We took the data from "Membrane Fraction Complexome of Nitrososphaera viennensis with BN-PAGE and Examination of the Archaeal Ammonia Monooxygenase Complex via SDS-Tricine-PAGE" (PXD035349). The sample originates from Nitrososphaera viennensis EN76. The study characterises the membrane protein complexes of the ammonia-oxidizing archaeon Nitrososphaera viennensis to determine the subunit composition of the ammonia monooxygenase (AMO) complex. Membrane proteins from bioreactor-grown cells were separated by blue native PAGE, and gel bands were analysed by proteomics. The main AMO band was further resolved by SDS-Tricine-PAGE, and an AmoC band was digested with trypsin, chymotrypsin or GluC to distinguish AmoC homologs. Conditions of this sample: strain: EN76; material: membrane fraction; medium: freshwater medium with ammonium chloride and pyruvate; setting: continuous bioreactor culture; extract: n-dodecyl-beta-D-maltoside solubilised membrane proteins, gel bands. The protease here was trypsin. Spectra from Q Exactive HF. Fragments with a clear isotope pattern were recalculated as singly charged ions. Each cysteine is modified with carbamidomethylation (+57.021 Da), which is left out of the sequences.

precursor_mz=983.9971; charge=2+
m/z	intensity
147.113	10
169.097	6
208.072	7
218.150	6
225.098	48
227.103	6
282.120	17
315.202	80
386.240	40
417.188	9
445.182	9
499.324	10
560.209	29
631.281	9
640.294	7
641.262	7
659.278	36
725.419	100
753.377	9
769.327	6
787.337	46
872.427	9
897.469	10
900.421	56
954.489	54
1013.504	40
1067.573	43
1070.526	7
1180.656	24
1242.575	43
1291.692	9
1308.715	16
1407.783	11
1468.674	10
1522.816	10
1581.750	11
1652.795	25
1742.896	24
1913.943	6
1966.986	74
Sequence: SHGYDVQIIGGDPEIAPAK
Certainty: 99%
Alternative assignments: none in contention
Modifications: none; Elemental formula: C87H135N23O29; Theoretical neutral mass: 1965.9796 Da; Precursor error: +0.0 ppm; Share of listed intensity explained: 97%; Protein: ABC uptake transporter, substrate-binding protein (NVIE_028050, A0A060HUG7)
Annotated peaks:
ion	m/z
y1	147.113
internal AP	169.097
y2	218.150
b2	225.098
internal PE	227.103
b3	282.120
y3	315.202
y4	386.240
a4	417.188
b4	445.182
y5	499.324
b5	560.209
a6	631.281
b6-H2O	641.262
b6	659.278
y7	725.419
b7-H2O	769.327
b7	787.337
a8	872.427
y9	897.469
b8	900.421
y10	954.489
b9	1013.504
y11	1067.573
b10	1070.526
y12	1180.656
b12	1242.575
y13-NH3	1291.692
y13	1308.715
y14	1407.783
b14	1468.674
y15	1522.816
b15	1581.750
b16	1652.795
y17	1742.896
precursor	1966.986